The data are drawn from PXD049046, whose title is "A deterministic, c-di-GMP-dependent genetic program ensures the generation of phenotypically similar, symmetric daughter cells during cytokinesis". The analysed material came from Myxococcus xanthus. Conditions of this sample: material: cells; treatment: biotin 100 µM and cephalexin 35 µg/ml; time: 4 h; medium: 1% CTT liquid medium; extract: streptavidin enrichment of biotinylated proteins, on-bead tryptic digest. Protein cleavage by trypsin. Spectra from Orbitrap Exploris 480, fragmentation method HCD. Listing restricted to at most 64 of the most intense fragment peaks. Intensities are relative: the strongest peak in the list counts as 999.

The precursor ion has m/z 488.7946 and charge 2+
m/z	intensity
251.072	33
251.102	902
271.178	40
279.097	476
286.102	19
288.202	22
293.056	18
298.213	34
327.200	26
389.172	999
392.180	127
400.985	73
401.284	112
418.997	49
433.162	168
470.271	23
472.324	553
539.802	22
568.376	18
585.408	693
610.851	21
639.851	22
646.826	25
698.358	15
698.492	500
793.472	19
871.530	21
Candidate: DYLIALLR
Chance of being right: 99%
Elemental formula: C46H77N11O12 | Precursor mass error: -0.7 ppm | Share of listed intensity explained: 69% | Bond coverage: 5 of 7 | Observed mass: 975.575 Da
Peaks accounted for: 251.102 [a_2], 271.178 [y_2-NH3], 279.097 [b_2], 288.202 [y_2], 298.213 [int LIA], 392.180 [b_3], 401.284 [y_3], 472.324 [y_4], 568.376 [y_5-NH3], 585.408 [y_5], 698.492 [y_6]